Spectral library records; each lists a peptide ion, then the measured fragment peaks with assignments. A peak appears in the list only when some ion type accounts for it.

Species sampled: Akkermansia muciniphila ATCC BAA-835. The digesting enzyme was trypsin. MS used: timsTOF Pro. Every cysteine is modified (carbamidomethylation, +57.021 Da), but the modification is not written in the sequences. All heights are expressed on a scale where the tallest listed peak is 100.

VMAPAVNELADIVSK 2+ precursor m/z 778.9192
203.122 1 a2
231.117 5 b2
234.146 2 y2
268.165 3 int PAV
302.152 7 b3
333.212 2 y3
339.203 1 int APAV
446.293 1 y4
470.240 3 b5
511.245 1 int PAVNE
561.325 2 y5
569.310 8 b6
632.358 5 y6
729.385 3 y14++
745.441 4 y7
874.483 3 y8
988.524 7 y9
1158.636 2 y11
1238.663 1 y12-NH3
1255.686 100 y12
1308.703 2 y13-H2O
1326.723 58 y13
1556.830 45 precursor
Assignment confidence: confident, 99%

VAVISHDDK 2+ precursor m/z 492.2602
225.100 4 int SH
244.132 5 y2-H2O
245.112 4 y2-NH3
262.139 5 y2
270.181 6 b3
377.166 19 y3
407.208 6 y7++
442.725 4 y8++
453.207 11 int ISHD
514.227 37 y4
583.246 5 y5-H2O
601.257 90 y5
714.336 100 y6
813.404 51 y7
884.443 38 y8
983.510 38 precursor
Assignment confidence: confident, 99%

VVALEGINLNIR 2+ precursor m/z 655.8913
270.180 54 b3
284.197 17 int VAL
355.267 11 a4
383.266 17 b4
413.238 10 int VALE
456.243 5 y8-NH3++
484.308 8 a5
512.307 9 b5
515.329 10 y4
547.819 4 y10-H2O++
569.329 9 b6
606.351 4 y11++
629.368 46 y5
682.414 13 b7
742.453 23 y6
799.474 100 y7
928.515 88 y8
1041.604 51 y9
1112.640 52 y10
1310.772 28 precursor
Assignment confidence: confident, 99%

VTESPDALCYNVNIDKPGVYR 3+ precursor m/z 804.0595
231.096 1 int TE
312.154 3 b3-H2O
318.128 2 int TES
330.162 1 b3
417.196 7 b4
514.246 2 b5
591.320 1 y5
719.375 1 y12++
719.423 2 y6
1597.779 6 y13
1781.899 2 y15
1993.974 39 y17
2081.006 14 y18
2210.052 13 y19
2311.096 10 y20
2410.166 100 precursor
Assignment confidence: confident, 99%